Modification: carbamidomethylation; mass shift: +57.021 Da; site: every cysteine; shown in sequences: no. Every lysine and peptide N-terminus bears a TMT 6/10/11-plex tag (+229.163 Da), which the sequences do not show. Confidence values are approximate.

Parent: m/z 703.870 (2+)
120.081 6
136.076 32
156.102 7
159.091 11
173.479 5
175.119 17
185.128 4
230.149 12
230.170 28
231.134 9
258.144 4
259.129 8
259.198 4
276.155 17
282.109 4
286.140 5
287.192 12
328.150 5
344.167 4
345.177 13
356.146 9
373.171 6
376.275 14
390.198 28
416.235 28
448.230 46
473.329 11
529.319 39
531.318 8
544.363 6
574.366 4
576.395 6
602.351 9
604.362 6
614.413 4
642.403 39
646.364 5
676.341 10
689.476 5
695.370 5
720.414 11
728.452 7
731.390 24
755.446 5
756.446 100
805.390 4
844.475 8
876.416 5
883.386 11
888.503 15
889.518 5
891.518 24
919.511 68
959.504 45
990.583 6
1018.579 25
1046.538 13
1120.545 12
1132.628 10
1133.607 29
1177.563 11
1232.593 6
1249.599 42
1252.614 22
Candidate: GPFAEIDSWR 0.99
Calculated mass: 1405.7193 Da | Bonds covered: 8 of 9 | Organism: Chlamydomonas reinhardtii | Measured neutral mass: 1405.725 Da
Assigned peaks: {"immonium F": 120.08, "immonium W": 159.09, "y1": 175.12, "intact tag": 230.17, "a1": 259.20, "b1": 287.19, "y2-NH3": 344.17, "y3": 448.23, "b3": 531.32, "b4": 602.35, "y5": 676.34, "b5": 731.39, "y6": 805.39, "b6": 844.48, "y7": 876.42, "b7": 959.50, "b8": 1046.54, "y9": 1120.55}

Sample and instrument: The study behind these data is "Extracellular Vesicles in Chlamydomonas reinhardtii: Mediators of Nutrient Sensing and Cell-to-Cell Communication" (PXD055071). The biological material was derived from Chlamydomonas reinhardtii. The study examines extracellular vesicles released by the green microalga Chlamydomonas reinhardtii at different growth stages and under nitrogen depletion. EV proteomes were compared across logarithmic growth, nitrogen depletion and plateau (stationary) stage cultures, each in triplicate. Experimental condition: material: extracellular vesicles from culture medium. Proteins were digested with trypsin. Mass spectrometer: Orbitrap Fusion. Fragmentation method: HCD.